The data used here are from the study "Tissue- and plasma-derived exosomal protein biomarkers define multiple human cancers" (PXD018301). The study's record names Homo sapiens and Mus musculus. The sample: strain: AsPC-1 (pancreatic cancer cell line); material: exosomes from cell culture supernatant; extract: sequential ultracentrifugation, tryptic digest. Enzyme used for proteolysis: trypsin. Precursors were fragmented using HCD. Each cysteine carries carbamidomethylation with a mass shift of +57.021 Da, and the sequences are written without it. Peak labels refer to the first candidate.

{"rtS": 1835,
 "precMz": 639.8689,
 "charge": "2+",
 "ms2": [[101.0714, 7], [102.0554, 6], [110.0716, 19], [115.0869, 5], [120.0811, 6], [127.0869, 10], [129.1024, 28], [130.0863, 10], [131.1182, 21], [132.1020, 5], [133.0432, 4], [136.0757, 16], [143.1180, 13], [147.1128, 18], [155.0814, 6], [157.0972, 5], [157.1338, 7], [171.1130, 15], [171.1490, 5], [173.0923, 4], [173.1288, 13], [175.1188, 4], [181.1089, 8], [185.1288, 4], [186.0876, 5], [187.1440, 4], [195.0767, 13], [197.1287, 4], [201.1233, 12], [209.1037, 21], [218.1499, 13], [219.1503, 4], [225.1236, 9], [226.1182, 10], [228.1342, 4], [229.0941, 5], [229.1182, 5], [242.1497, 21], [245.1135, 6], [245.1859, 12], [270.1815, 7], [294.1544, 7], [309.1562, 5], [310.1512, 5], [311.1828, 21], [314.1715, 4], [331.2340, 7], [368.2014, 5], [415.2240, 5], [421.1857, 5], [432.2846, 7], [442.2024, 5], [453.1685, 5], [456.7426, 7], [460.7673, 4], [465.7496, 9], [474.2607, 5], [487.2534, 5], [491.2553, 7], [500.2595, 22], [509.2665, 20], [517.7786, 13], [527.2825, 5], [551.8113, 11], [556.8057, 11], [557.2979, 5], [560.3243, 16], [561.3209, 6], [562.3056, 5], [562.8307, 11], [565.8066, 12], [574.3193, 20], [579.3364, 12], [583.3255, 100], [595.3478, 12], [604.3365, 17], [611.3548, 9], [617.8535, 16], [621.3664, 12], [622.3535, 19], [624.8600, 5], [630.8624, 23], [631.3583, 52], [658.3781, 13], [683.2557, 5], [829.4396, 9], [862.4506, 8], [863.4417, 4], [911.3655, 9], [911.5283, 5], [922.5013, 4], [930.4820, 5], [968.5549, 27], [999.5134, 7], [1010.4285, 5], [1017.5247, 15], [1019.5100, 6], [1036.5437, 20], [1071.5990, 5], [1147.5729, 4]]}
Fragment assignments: 132.1020: y1; 245.1859: y2; 561.3209: y5; 658.3781: y6; 911.5283: y8; 968.5549: y9; 562.8307: y10^2; 611.3548: y11^2; 155.0814: b2; 311.1828: b3; 368.2014: b4; 474.2607: b9^2; 517.7786: b10^2; 574.3193: b11^2; 294.1544: b3-NH3; 604.3365: b6-NH3; 829.4396: b8-NH3; 415.2240: b8-NH3^2; 930.4820: b9-NH3; 465.7496: b9-NH3^2; 1017.5247: b10-NH3; 509.2665: b10-NH3^2; 565.8066: b11-NH3^2; 127.0869: a2; 630.8624: parent-H2O^2; 631.3583: parent-NH3^2; 527.2825: int. PQTSL; 101.0714: imm Q
Call: GPRGPRPQTSLL
Probability correct: 0.99
Mods: none | Formula: C55H95N19O16 | Calculated monoisotopic mass: 1277.7204 Da | Intensity explained: 32% | Bonds covered: 9 of 11 | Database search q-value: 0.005 | Neutral mass: 1277.723 Da